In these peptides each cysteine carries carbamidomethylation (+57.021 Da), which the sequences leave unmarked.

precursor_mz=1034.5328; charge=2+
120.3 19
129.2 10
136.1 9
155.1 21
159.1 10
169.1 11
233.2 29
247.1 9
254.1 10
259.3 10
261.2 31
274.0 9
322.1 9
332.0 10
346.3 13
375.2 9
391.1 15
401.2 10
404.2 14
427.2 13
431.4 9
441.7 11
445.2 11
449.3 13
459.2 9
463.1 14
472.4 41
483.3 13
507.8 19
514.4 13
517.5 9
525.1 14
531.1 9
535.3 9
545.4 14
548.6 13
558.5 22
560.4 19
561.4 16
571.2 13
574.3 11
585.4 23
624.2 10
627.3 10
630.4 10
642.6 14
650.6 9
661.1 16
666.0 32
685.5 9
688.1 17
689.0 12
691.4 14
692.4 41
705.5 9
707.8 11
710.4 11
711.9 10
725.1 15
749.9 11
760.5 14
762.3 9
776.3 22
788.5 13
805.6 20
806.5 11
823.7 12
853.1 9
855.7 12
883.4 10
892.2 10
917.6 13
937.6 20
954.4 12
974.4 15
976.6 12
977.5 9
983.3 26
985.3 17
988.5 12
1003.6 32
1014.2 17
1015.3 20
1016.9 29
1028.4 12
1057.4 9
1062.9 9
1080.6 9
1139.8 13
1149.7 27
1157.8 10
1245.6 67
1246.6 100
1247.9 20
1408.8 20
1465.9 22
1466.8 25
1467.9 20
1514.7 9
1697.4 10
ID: LFIGTAGYPSQEIMAQSVR (confidence 99%)
Molecular formula: C92H146N24O28S | Calculated mass: 2067.0459 Da | Precursor mass error: +2.5 ppm | Intensity explained: 30% | Bonds covered: 7 of 18 | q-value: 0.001 | Order not shown by the fragments: L1-F2, I3-G4, T5-A6, P9-I13, A15-R19
Peak assignments:
* 120.3 = F immonium
* 136.1 = Y immonium
* 233.2 = a2+
* 261.2 = b2+
* 346.3 = a3+
* 431.4 = b4+
* 472.4 = y4-NH3+
* 514.4 = b5-H2O+
* 560.4 = y5+
* 585.4 = b6-H2O+
* 691.4 = y6+
* 805.6 = b8-H2O+
* 806.5 = b8-H2O+ isotope
* 1245.6 = y11+
* 1246.6 = b12-H2O+
* 1408.8 = y12+
* 1465.9 = y13+
* 1466.8 = y13+ isotope

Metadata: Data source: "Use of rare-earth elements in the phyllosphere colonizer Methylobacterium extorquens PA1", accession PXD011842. The sample analysed here came from Methylorubrum extorquens PA1. Experimental condition: strain: PA1; material: bacterial cells; setting: in planta (Arabidopsis thaliana phyllosphere). Digestion: trypsin. MS/MS on Orbitrap Fusion, fragmentation by HCD. Fragment tolerance: 0.5 m/z.